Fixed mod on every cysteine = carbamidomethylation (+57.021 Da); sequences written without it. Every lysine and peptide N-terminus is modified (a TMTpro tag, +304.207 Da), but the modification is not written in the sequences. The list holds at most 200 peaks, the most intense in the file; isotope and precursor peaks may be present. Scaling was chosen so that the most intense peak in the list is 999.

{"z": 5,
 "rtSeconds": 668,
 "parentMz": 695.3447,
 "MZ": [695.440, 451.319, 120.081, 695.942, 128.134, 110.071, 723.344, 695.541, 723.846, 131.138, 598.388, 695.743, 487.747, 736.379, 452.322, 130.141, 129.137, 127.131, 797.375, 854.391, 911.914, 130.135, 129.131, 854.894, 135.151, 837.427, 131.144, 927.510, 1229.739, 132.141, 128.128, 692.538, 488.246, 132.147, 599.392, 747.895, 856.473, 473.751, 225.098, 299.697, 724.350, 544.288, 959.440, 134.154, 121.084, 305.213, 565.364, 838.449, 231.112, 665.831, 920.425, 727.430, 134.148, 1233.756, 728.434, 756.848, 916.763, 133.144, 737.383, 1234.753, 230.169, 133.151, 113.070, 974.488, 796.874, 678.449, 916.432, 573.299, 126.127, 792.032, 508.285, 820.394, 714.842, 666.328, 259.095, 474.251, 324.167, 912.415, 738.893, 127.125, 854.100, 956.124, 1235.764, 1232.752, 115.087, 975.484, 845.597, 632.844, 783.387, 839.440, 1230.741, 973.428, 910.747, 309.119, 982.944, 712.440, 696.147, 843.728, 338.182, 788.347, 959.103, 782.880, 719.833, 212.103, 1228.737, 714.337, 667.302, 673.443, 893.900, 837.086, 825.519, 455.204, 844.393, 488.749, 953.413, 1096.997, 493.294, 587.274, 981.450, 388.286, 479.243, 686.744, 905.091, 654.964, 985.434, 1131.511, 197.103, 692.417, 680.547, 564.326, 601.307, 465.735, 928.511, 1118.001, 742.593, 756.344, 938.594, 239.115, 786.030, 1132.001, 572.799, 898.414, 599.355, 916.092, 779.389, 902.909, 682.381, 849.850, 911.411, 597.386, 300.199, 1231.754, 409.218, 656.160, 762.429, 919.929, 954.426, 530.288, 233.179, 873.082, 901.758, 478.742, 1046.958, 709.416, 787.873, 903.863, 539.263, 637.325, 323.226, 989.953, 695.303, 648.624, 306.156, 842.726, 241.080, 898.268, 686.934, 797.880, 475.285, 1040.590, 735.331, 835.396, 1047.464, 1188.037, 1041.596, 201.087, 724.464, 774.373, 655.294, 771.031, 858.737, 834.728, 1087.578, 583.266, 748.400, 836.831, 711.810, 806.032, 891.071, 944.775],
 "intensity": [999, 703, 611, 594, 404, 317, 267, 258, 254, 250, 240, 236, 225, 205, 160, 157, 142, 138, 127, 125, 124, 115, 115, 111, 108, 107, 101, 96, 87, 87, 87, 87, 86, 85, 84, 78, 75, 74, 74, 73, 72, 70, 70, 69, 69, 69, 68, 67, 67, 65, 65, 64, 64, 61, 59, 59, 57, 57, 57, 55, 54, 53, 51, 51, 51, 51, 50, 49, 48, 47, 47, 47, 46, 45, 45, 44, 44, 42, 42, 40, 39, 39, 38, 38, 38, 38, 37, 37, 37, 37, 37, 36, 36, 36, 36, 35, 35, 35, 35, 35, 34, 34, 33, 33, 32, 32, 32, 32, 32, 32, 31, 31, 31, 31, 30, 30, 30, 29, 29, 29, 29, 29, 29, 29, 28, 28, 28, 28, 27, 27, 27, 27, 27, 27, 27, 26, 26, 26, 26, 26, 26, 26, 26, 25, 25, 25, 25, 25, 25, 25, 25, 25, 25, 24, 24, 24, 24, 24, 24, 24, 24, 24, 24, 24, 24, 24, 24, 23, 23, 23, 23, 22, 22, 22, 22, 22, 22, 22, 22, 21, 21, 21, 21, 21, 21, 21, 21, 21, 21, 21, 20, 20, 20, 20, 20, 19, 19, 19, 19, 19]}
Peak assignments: imm(H) (110.07), imm(F) (120.08), imm(F) isotope (121.08), tag reporter (126.13), tag reporter (127.13), tag reporter (127.13), tag reporter (128.13), tag reporter (128.13), tag reporter (129.13), tag reporter (129.14), tag reporter (130.14), tag reporter (130.14), tag reporter (131.14), tag reporter (131.14), tag reporter (132.14), tag reporter (132.15), tag reporter (133.14), tag reporter (133.15), tag reporter (134.15), tag reporter (134.15), tag reporter (135.15), internal SH-CO (197.10), internal AE (201.09), internal SH (225.10), internal TH (239.12), y2(2+) (299.70), y2(2+) isotope (300.20), tag ion (305.21), internal VSH-H2O (306.16), internal VSH (324.17), internal SHL (338.18), internal THLG (409.22), y1 (451.32), y1 isotope (452.32), internal MVSH (455.20), internal RMVS (474.25), b2-H2O (475.29), b7-H2O(2+) (478.74), b7-H2O(2+) isotope (479.24), b7(2+) (487.75), b7(2+) isotope (488.25), b7(2+) 2nd isotope (488.75), b2 (493.29), b8(2+) (544.29), b3 (564.33), b9(2+) (572.80), y2 (598.39), y2 isotope (599.39), b10(2+) (601.31), y8(2+) (632.84), b11(2+) (665.83), b11(2+) isotope (666.33), y9(2+) (682.38), y3-H2O (709.42), b12-H2O(2+) (714.34), b12-H2O(2+) isotope (714.84), b12(2+) (723.34), b12(2+) isotope (723.85), b12(2+) 2nd isotope (724.35), y3 (727.43), y3 isotope (728.43), b5 (736.38), b5 isotope (737.38), y10-H2O(2+) (738.89), y10(2+) (747.90), y10(2+) isotope (748.40), b13-H2O(2+) (787.87), b13(2+) (796.87), b6 (837.43), y4-NH3 (839.44), b14(2+) (854.39), b14(2+) isotope (854.89), y4 (856.47), b22(3+) (873.08), b15(2+) (911.91), b15(2+) isotope (912.42), b23(3+) (916.09), b23(3+) isotope (916.43), b23(3+) 2nd isotope (916.76), y5 (927.51), y5 isotope (928.51), b24(3+) (959.10), b24(3+) isotope (959.44), b7 (974.49), b7 isotope (975.48), b16-NH3(2+) (981.45), b16(2+) (989.95), y6 (1040.59), y6 isotope (1041.60), b17-NH3(2+) (1046.96), b17-NH3(2+) isotope (1047.46), b8 (1087.58)
Sequences that fit:
1. STAGDTHLGGEDFDN[Deamidated]RMVSHLAEEFK - 70%
2. STAGDTHLGGEDFDNR[Deamidated]MVSHLAEEFK - 30%
Protein: Heat shock-related 70 kDa protein 2 (HSPA2, P54652)

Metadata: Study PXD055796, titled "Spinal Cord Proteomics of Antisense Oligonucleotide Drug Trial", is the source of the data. The sample originates from Homo sapiens. The sample: run type: fraction series; material: spinal cord tissue; extract: high-pH reversed-phase peptide fraction; fraction: 57. The proteins had been digested by trypsin. Precursors were fragmented using HCD; instrument: Orbitrap Astral.